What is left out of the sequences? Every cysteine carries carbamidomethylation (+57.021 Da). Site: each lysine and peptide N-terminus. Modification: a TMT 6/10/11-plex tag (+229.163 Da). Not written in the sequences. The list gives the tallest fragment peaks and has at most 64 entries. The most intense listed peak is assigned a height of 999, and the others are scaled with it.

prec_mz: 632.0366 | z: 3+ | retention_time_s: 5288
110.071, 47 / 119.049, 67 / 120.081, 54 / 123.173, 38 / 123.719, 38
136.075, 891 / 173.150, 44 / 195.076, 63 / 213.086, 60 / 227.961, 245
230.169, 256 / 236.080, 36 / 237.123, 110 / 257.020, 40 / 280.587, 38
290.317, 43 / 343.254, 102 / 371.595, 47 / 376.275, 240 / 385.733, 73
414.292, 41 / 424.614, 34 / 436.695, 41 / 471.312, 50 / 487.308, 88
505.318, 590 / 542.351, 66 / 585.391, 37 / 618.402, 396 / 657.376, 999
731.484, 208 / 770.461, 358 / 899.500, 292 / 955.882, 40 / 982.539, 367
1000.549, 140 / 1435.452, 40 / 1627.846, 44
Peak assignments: 376.275 (y(1) +K), 505.318 (y(2) +E), 618.402 (y(3) +L), 731.484 (y(4) +L), 343.254 (b(1) +L), 414.292 (b(2) +A), 471.312 (b(3) +G), 542.351 (b(4) +A), 657.376 (b(5) +D), 770.461 (b(6) +I), 899.500 (b(7) +E), 1000.549 (b(8) +T), 487.308 (y(2)-H2O), 982.539 (b(8)-H2O), 136.075 (imm Y), 230.169 (intact tag)
Possible identities:
  LAGADIETYLLEK (99%)
Chemical formula: C81[13C]8H146N16[15N]2O26
Explained intensity: 80%
Backbone bonds with an ion: 12 of 12
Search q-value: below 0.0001
Neutral mass: 1893.088 Da
Order not shown by the fragments: none

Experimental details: The biological source of the sample is Drosophila melanogaster. Experimental condition: material: embryos; time: 18-24 h after egg laying; extract: anti-HA immunoprecipitation; mixed conditions: BRWD3-HA IP and Oregon-R control IP, 3 replicates each. For digestion, trypsin was used. Mass spectrometer: Orbitrap Fusion. Fragmentation method: HCD.